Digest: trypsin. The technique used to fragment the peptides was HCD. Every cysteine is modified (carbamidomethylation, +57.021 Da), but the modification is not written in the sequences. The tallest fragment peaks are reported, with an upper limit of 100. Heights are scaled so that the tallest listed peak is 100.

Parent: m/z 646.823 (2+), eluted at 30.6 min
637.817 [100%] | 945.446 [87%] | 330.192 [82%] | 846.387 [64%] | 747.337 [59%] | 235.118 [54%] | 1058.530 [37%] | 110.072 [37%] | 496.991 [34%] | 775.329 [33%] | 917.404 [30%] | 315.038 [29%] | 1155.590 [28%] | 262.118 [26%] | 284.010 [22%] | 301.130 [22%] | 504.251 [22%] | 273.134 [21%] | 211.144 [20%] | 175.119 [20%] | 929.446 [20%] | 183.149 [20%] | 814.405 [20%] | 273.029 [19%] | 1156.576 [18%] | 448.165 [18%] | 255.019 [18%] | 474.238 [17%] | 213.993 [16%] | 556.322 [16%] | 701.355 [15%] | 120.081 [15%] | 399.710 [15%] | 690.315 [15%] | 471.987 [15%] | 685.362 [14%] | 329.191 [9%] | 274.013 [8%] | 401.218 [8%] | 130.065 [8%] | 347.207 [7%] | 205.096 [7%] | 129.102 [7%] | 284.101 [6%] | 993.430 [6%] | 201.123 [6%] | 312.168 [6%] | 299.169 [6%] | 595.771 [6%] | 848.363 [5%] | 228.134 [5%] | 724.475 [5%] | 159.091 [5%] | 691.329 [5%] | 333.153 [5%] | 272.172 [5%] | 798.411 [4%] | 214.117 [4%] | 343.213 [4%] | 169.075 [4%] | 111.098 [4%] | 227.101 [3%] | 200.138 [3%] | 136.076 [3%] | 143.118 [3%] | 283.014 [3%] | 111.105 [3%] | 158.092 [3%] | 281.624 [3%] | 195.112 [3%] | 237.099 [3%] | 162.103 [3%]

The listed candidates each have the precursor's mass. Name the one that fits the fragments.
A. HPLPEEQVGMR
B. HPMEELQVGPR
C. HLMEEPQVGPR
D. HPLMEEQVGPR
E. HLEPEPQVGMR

Candidate D. How many b and y ions match? 5 for A, 7 for B, 5 for C, 10 for D and 2 for E.

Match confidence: confident, 99%
Labelled peaks: 110.072 imm H, 158.092 y(1)-17, 175.119 y(1), 183.149 int. PL-28, 200.138 int. QV-28, 211.144 int. PL, 228.134 int. QV, 235.118 b(2), 272.172 y(2), 312.168 y(3)-17, 329.191 y(3), 330.192 b(3)-18, 556.322 y(5), 637.817 parent-18^2, 685.362 y(6), 814.405 y(7), 848.363 b(7)-17, 945.446 y(8), 1058.530 y(9), 1155.590 y(10)